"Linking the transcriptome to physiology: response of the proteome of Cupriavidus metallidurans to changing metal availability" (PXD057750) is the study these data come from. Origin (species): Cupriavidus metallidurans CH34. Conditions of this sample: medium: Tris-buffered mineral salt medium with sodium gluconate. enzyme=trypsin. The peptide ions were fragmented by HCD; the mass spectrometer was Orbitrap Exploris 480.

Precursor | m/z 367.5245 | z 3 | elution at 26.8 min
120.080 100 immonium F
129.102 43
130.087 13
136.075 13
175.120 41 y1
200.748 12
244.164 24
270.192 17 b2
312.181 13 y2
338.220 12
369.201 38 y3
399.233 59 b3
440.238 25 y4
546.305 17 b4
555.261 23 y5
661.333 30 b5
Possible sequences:
- RLEFDAGHR (confidence 99%)
Modifications: none; Formula: C47H73N17O14; Calculated mass: 1099.5523 Da; Precursor mass error: -0.6 ppm; Share of listed intensity explained: 76%; Precursor neutral mass: 1099.552 Da